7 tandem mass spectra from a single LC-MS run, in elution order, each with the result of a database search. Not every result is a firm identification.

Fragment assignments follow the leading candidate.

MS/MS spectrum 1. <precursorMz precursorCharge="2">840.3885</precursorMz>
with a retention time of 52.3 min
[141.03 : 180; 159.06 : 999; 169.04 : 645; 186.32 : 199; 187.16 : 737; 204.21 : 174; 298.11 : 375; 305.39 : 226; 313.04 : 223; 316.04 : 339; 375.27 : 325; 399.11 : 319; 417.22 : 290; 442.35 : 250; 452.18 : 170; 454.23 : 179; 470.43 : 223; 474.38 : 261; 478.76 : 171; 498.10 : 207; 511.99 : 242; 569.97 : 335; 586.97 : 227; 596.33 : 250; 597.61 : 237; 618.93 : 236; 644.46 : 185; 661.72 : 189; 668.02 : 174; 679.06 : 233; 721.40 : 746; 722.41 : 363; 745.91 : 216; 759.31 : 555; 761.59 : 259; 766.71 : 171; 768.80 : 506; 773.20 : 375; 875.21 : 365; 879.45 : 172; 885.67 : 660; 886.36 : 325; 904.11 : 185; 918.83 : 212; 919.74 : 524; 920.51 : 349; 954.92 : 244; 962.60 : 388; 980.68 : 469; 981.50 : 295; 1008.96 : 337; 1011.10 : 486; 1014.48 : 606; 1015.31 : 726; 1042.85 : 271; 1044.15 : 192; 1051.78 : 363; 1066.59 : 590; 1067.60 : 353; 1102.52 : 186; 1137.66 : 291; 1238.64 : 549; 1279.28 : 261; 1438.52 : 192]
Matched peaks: 313.04 is b4 | 375.27 is y3 | 442.35 is b5 | 474.38 is y4 | 596.33 is b7-H2O | 644.46 is y6 | 759.31 is y7 | 761.59 is b8 | 768.80 is y14++ | 919.74 is y8 | 1066.59 is y9 | 1067.60 is y9 isotope | 1137.66 is y10 | 1238.64 is y11 | 1438.52 is y13
Best match: GSPAETAFC(cam)N(deam)GLVNNK, 98%
Mods: carbamidomethylation on C9 and deamidation on N10 | Chemical formula: C70H110N20O26S | Calculated mass: 1678.7621 Da | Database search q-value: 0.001 | Species: Methylorubrum extorquens

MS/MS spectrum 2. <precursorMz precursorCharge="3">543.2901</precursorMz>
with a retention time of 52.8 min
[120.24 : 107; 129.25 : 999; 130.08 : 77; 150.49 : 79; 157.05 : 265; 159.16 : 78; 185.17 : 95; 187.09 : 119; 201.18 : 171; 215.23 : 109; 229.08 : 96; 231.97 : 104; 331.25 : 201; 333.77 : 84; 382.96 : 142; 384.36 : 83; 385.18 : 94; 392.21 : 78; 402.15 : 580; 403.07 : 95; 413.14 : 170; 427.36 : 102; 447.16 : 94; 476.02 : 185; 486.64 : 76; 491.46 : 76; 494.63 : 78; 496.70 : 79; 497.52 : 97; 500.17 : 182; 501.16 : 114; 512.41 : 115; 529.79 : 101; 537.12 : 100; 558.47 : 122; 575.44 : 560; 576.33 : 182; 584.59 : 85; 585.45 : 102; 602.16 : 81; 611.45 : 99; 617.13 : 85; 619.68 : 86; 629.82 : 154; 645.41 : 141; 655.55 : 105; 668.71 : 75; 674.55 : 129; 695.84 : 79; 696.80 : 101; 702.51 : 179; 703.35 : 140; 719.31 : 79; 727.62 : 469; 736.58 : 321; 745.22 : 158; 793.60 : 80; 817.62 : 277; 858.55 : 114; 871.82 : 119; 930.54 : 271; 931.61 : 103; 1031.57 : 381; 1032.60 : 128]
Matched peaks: 120.24 is F immonium | 129.25 is a2 | 157.05 is b2 or y1-H2O | 215.23 is y2-NH3 | 331.25 is y3 | 384.36 is y4-H2O or y12-H2O+++ | 402.15 is y4 | 403.07 is y4 isotope | 491.46 is y15+++ | 558.47 is y6 | 645.41 is y7 | 702.51 is y8 | 727.62 is b16++ | 736.58 is y15++ | 793.60 is b8-H2O | 817.62 is y9 | 930.54 is y10 | 931.61 is y10 isotope | 1031.57 is y11 | 1032.60 is y11 isotope
Best match: GVGFVHTLN(deam)GSGVAVGR, 95%
Mods: deamidation on N9 | Chemical formula: C71H114N22O22 | Calculated mass: 1626.8478 Da | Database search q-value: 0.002 | Species: Methylorubrum extorquens

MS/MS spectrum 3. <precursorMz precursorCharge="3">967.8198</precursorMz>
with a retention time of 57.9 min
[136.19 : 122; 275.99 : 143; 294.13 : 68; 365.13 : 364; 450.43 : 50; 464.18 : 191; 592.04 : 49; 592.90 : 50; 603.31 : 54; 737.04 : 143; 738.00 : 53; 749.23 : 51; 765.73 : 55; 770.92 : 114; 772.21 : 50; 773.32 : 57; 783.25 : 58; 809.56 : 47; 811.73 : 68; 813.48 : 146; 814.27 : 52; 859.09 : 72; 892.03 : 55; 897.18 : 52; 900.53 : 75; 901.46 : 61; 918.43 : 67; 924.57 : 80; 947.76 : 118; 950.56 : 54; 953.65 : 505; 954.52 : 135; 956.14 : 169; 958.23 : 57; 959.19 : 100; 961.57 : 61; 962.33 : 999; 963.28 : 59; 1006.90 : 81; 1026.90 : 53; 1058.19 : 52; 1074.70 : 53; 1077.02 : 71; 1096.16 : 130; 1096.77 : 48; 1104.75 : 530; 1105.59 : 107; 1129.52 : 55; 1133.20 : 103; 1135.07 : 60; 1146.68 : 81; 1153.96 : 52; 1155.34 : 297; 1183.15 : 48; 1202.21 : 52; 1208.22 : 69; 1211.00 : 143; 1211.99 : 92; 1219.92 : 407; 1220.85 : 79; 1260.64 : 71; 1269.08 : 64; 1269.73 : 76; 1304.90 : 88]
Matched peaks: 136.19 is Y immonium | 275.99 is b2-H2O | 294.13 is b2 | 365.13 is b3 | 464.18 is b4 | 737.04 is y18+++ | 773.32 is b7-H2O | 813.48 is y20+++ | 900.53 is y7 | 924.57 is y23+++ | 1006.90 is y16++ | 1104.75 is y18++ | 1155.34 is y19++ | 1211.00 is y20-H2O++ or y20-NH3++ | 1219.92 is y20++ | 1269.08 is y21++ | 1304.90 is y22++
Best match: (carb)-SYAVETPVNEQVNLREENVQVERR, 40%

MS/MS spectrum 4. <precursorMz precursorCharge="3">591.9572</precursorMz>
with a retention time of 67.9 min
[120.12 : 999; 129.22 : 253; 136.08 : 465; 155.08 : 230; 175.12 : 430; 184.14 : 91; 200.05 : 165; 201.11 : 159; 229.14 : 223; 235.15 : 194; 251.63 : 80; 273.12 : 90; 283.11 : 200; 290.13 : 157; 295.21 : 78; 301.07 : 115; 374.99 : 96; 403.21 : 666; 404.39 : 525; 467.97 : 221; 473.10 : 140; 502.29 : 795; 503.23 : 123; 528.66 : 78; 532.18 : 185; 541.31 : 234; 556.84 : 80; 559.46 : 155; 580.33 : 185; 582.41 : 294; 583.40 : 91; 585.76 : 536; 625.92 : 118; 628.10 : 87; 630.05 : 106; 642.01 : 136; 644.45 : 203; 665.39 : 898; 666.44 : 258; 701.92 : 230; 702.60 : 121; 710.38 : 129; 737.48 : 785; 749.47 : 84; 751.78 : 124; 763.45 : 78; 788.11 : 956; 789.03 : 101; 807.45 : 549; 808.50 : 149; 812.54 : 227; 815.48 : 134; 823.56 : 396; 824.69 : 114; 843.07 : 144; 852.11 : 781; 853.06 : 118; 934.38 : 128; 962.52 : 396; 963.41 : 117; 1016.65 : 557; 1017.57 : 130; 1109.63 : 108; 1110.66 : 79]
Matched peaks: 120.12 is F immonium | 129.22 is b2 | 136.08 is Y immonium | 175.12 is y1 | 200.05 is b3 | 273.12 is y2-NH3 or a4 | 283.11 is b4-H2O | 290.13 is y2 | 301.07 is b4 | 403.21 is y3 | 502.29 is y4 | 503.23 is y4 isotope | 644.45 is y10++ | 665.39 is y5 | 666.44 is y5 isotope | 701.92 is y11++ | 737.48 is y12++ | 788.11 is y13++ | 812.54 is y6 | 815.48 is b9 | 823.56 is y14++ | 852.11 is y15++ | 962.52 is b10 | 963.41 is b10 isotope | 1016.65 is y8 | 1017.57 is y8 isotope | 1109.63 is b11 | 1110.66 is b11 isotope
Best match: AGATADRN(deam)GFFYVLDR, 95%
Mods: deamidation on N8 | Chemical formula: C79H116N22O25 | Calculated mass: 1772.8482 Da | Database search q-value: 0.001

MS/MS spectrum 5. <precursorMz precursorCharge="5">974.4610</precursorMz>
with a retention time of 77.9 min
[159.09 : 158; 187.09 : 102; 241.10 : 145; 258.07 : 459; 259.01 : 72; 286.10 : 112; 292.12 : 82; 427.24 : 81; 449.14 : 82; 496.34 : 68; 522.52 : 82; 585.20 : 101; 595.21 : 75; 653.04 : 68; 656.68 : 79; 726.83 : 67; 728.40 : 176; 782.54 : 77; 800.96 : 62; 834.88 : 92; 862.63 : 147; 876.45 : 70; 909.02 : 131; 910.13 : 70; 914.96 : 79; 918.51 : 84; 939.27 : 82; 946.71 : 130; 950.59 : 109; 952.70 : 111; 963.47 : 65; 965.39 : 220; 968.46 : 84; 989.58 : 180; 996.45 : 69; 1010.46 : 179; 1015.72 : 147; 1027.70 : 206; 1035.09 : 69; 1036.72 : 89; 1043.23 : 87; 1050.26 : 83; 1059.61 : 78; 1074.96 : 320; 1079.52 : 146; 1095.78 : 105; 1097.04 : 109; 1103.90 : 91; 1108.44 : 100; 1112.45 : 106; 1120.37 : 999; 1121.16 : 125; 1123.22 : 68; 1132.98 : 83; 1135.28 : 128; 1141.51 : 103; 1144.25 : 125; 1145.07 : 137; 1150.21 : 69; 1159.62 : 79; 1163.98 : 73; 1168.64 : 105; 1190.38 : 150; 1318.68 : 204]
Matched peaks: nothing assigned
Best match: unassigned

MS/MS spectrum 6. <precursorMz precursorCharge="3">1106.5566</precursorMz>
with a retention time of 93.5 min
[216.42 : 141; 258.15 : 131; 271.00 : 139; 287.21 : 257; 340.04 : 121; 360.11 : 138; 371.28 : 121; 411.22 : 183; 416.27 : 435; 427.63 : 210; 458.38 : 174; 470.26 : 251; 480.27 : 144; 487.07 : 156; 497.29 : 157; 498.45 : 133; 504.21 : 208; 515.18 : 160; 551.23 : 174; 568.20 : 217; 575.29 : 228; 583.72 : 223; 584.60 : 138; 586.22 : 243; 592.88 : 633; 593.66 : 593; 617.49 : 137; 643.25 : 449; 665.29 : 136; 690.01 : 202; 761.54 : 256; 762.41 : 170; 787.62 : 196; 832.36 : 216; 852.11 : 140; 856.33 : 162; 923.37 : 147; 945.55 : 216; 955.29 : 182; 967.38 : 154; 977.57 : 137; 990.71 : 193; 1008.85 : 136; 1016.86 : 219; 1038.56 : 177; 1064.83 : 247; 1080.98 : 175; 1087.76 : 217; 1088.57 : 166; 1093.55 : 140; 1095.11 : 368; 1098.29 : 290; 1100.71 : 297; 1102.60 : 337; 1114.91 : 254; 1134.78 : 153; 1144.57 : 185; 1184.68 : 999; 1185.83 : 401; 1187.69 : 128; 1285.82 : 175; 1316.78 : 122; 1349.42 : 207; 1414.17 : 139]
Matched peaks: 287.21 is b3 | 416.27 is b4 | 497.29 is b5-H2O | 504.21 is y5 | 515.18 is b5 | 575.29 is y6 | 586.22 is b6 | 592.88 is y13++ | 643.25 is y14++ | 665.29 is b7-H2O | 761.54 is y8 | 923.37 is b18++ | 945.55 is y10 | 1087.76 is y12 | 1088.57 is y12 isotope | 1114.91 is b23++ | 1184.68 is y13 | 1285.82 is y14 | 1316.78 is y28++
Best match: ASQEVAPEFASVEIGVETGGATPAAALDAASQAAK selected as M+3, 90%
Mods: none | Chemical formula: C142H228N38O53 | Calculated mass: 3313.6314 Da | Species: Methylorubrum extorquens

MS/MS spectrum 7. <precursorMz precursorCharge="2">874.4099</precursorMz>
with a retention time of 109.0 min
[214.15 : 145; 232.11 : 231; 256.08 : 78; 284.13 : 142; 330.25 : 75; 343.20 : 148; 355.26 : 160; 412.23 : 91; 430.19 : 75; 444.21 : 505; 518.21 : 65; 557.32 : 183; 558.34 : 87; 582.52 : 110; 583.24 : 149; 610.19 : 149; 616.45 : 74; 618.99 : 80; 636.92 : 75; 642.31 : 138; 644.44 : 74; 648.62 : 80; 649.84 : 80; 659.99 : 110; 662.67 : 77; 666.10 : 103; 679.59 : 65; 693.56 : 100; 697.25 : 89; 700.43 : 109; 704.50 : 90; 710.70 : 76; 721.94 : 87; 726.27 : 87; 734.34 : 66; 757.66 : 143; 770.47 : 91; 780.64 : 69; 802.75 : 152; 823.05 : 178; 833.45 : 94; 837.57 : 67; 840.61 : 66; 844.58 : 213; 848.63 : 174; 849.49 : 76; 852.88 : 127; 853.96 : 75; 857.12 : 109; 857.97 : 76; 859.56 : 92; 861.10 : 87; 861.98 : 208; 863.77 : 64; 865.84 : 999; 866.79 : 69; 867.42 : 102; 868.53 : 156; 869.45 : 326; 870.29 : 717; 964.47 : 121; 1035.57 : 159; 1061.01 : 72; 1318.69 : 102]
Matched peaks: 214.15 is b2 | 232.11 is y2 | 330.25 is y3-NH3 | 343.20 is b3 | 412.23 is b4-H2O | 430.19 is b4 | 444.21 is y4 | 518.21 is y9++ | 557.32 is y5 | 558.34 is y5 isotope | 659.99 is y11++ | 704.50 is y6 | 833.45 is y7 | 865.84 is precursor-H2O++ | 964.47 is y8 | 1035.57 is y9 | 1318.69 is y11
Best match: (carb)-GLESPWAMEFLPDGR, 90%
Mods: carbamylation on the N-terminus | Chemical formula: C78H114N20O24S | Calculated mass: 1746.8036 Da | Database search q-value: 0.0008

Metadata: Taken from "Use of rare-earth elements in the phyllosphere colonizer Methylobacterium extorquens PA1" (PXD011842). Species sampled: Methylorubrum extorquens PA1. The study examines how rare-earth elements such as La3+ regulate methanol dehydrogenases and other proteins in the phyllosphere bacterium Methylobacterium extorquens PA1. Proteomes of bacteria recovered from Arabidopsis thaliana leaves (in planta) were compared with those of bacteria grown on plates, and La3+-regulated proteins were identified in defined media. Recorded for this sample: strain: PA1; material: bacterial cells; setting: in planta (Arabidopsis thaliana phyllosphere). Proteolysis was carried out with trypsin. Fragmentation: HCD; instrument: Orbitrap Fusion. The fragment scans are low resolution (about ±0.5 m/z).